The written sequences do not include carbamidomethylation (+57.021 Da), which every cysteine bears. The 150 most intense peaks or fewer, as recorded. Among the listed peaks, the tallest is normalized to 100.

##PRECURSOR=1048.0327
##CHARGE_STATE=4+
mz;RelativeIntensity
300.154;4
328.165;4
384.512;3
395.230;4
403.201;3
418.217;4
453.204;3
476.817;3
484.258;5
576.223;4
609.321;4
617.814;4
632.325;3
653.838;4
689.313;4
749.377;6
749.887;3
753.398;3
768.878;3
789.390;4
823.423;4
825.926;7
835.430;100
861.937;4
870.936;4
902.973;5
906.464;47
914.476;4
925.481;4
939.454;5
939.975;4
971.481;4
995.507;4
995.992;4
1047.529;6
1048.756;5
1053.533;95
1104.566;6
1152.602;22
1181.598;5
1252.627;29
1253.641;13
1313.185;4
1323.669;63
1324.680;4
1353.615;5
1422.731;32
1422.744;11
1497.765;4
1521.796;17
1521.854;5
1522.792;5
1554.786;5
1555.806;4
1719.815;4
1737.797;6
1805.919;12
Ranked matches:
1. EQPQHFSTLLAAVVEATLDGVLEGEGPFTVFAPSNAAFTK	90%
PTMs: none; Monoisotopic mass: 4188.1055 Da; Matched intensity: 72%; Backbone bonds with an ion: 14 of 39; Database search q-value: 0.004; Protein match: FAS1 domain-containing protein (NEMVEDRAFT_v1g957, A7SGF8); Residues: 158-197; Species: Nematostella vectensis; Residues whose order the peaks leave open: E1-L10, A16-E23, G24-E25, P27-T29, P33-A37, F38-K40
Marked peaks: y8 at 835.43, y10 at 1053.53, b12 at 1323.67, y9 at 906.46, b11 at 1252.63, y11 at 1152.60, b14 at 1521.80, b17-NH3 at 1805.92, b13 at 1422.74, b15^2 at 825.93, y14^2 at 749.38, b14 13C at 1522.79, b10 at 1181.60, y15 at 1554.79, b17-H2O^2 at 902.97, y3 at 395.23, y14 at 1497.77, b11-H2O^2 at 617.81, y17-H2O^2 at 861.94, b12 13C at 1324.68, y8^2 at 418.22, VEA internal at 300.15, y17^2 at 870.94

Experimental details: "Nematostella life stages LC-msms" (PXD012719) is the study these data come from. Organism of origin: Nematostella vectensis. Peptides were generated by digestion with trypsin. Source instrument: Q Exactive. The software merged each recognised isotope cluster into one peak at charge 1.